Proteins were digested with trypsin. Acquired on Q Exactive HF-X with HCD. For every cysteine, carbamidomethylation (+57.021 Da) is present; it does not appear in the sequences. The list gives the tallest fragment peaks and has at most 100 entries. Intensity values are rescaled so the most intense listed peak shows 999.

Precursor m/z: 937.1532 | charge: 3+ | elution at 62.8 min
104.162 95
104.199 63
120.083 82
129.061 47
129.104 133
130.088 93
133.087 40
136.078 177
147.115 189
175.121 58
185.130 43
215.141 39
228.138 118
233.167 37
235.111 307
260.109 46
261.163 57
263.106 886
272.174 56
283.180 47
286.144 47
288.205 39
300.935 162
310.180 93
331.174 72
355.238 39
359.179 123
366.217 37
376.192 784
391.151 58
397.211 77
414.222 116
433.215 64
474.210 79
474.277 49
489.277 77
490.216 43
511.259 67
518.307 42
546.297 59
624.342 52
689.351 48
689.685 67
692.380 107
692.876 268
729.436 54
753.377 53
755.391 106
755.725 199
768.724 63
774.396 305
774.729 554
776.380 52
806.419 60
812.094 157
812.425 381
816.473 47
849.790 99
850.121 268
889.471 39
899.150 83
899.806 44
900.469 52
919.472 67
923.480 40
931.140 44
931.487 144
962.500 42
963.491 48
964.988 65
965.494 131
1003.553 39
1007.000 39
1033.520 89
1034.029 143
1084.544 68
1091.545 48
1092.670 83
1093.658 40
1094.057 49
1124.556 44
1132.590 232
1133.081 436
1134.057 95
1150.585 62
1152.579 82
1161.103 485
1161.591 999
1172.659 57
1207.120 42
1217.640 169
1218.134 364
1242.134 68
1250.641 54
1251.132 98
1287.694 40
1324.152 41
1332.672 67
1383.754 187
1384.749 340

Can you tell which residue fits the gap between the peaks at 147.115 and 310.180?
They sit 163.065 apart, and that matches tyrosine (Y) (residue mass 163.063).

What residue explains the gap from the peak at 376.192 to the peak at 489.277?
The observed gap, 113.085, agrees with the residue mass of leucine or isoleucine (L/I), 113.084.

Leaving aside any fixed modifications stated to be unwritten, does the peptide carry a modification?
None to report.

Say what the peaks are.
120.083 -> imm(F), 129.104 -> y1-H2O+, 130.088 -> y1-NH3+, 136.078 -> imm(Y), 147.115 -> y1+, 235.111 -> a2+, 263.106 -> b2+, 310.180 -> y2+, 376.192 -> b3+, 397.211 -> y3+, 489.277 -> b4+, 511.259 -> y4+, 518.307 -> a5+, 546.297 -> b5+, 624.342 -> y5+, 753.377 -> y6+, 812.094 -> y21+++, 812.425 -> y21+++ isotope, 849.790 -> y22+++, 850.121 -> y22+++ isotope, 900.469 -> y15++, 931.140 -> precursor-H2O+++, 931.487 -> precursor-NH3+++, 962.500 -> b17-H2O++, 964.988 -> y16++, 965.494 -> y16++ isotope, 1033.520 -> y17++, 1034.029 -> y17++ isotope, 1084.544 -> b19-H2O++, 1132.590 -> y19++, 1152.579 -> y20-NH3++, 1161.103 -> y20++, 1207.120 -> b21++, 1217.640 -> y21++, 1218.134 -> y21++ isotope, 1242.134 -> b22-NH3++, 1250.641 -> b22++, 1251.132 -> b22++ isotope

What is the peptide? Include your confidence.
DFLLGPTHEEAFTTLIRDEINSYK
P(correct): 99%